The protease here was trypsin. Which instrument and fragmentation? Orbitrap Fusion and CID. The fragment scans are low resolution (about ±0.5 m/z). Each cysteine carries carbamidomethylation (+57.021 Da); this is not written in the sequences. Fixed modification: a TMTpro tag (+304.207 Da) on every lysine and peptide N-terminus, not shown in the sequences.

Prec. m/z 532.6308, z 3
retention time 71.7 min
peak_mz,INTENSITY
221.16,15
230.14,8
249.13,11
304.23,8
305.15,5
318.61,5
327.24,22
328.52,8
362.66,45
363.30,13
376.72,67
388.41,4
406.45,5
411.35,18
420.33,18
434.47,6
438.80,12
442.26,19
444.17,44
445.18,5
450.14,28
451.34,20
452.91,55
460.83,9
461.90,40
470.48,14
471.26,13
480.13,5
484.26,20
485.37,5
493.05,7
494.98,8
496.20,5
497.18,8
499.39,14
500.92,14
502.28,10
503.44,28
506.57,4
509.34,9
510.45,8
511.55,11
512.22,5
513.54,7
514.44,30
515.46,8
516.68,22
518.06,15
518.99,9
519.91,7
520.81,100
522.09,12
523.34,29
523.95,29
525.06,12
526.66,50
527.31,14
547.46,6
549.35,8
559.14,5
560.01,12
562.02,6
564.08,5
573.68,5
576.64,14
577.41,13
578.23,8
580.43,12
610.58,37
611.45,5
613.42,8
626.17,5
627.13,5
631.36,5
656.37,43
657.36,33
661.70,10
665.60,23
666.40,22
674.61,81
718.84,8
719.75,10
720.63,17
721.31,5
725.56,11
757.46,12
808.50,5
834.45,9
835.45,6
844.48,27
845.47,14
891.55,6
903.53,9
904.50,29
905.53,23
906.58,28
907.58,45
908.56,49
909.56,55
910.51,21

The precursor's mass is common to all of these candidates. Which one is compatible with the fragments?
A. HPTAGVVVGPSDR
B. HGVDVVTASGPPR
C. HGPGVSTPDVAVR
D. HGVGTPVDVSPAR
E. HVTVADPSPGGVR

C

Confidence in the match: 0.99
Annotated peaks: y4 = 444.17, y6 = 656.37, y7 = 757.46, y8 = 844.48, y10^2 = 500.92, y11^2 = 549.35, b1 = 442.26, b2 = 499.39, b5^2 = 376.72, b6^2 = 420.33, b7-18^2 = 461.90, y3-18 or b4^2 = 327.24, parent-18^3 = 526.66, y4+i = 445.18, y8+i = 845.47